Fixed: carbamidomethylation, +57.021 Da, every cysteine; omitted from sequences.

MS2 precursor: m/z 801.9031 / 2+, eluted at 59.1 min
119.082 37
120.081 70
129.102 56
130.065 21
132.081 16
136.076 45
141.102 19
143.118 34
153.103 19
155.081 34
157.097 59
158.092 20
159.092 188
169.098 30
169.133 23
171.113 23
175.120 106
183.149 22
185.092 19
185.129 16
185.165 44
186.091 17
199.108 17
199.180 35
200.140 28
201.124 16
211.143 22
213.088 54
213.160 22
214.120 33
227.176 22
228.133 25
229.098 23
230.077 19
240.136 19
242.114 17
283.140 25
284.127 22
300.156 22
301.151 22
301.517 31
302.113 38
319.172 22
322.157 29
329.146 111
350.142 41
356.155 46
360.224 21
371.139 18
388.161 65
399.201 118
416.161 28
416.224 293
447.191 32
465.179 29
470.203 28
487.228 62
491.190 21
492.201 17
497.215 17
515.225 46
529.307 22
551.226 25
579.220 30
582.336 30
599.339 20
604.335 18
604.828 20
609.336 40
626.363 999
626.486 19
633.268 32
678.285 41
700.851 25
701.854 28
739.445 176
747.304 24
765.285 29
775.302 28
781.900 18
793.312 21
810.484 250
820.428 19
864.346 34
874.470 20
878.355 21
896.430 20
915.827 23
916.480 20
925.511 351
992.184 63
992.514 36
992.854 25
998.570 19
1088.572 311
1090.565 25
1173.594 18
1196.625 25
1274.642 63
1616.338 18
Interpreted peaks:
  129.102 a(2)
  136.076 Y immonium
  155.081 PG internal
  157.097 b(2)
  158.092 y(1)-NH3
  159.092 W immonium
  175.120 y(1)
  183.149 IP-CO internal
  185.129 AI internal
  211.143 IP internal
  214.120 b(3)
  230.077 GGD internal
  242.114 PGS internal
  300.156 DAI internal
  301.151 a(4)
  302.113 DW internal
  319.172 y(3)
  329.146 b(4)
  399.201 y(4)-NH3
  416.224 y(4)
  465.179 DWY internal
  487.228 a(5)
  497.215 b(5)-H2O
  515.225 b(5)
  529.307 y(5)
  609.336 y(6)-NH3
  626.363 y(6)
  678.285 b(6)
  739.445 y(7)
  775.302 b(7)-H2O
  793.312 b(7)
  810.484 y(8)
  864.346 b(8)
  925.511 y(9)
  1088.572 y(10)
  1274.642 y(11)
Plausible peptides:
1. VGGDWYDAIPLPGSR: near certain, 99%
PTMs: none; Theoretical neutral mass: 1601.7838 Da; Taxon: Streptomyces peucetius; Neutral mass: 1601.792 Da; Order not shown by the fragments: V1-G2, G13-S14

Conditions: Sample: Streptomyces peucetius subsp. caesius. Peptides were produced with trypsin as the protease. The spectra come from Q Exactive HF, and fragmentation was by HCD.